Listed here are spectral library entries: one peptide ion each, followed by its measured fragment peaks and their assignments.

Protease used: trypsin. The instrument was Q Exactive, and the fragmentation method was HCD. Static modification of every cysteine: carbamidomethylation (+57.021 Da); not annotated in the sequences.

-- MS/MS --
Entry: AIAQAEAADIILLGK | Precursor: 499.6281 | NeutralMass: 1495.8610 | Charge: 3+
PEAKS
841.404:9 (b(9))
771.490:18 (y(7))
656.464:11 (y(6))
656.324:6
655.336:10 (b(7))
630.354:12
617.818:9
584.299:11 (b(6))
561.771:5
561.278:7
543.385:48 (y(5))
542.254:8
484.278:7
458.187:6
455.274:11
454.192:10
430.302:59 (y(4))
400.182:6 (internal-AQAE)
384.223:7 (b(4))
383.155:10
367.197:7 (b(4)-NH3)
343.161:8 (internal-AEAA)
342.204:19 (internal-DII)
340.259:8 (internal-IIL)
329.146:8 (internal-QAE)
317.218:57 (y(3))
315.679:5
300.155:6 (internal-ADI)
288.203:11
272.124:12 (internal-AEA)
271.139:14 (internal-AQA)
258.109:10 (internal-AAD)
256.166:10 (b(3))
229.119:14 (internal-DI)
227.176:37 (internal-II)
214.118:5
204.134:87 (y(2))
201.123:33 (internal-DI-CO)
201.087:20 (internal-AE)
200.102:35 (internal-AQ)
199.180:37 (internal-II-CO)
187.071:7 (internal-AD)
186.123:17 (y(2)-H2O)
185.129:38 (b(2))
183.076:14 (internal-AE-H2O)
175.119:21
173.128:6
173.093:6 (internal-AE-CO)
169.097:8
166.107:30
157.133:100 (a(2))
155.081:7
147.113:34 (y(1))
143.082:9 (internal-AA)
141.102:8
136.075:29
130.086:20 (y(1)-NH3)
130.049:6
129.102:52 (y(1)-H2O)
120.081:39
115.086:7 (internal-AA-CO)
110.072:14
102.055:21 (immonium E)
101.071:7 (immonium Q)
Match confidence: almost certain, 99%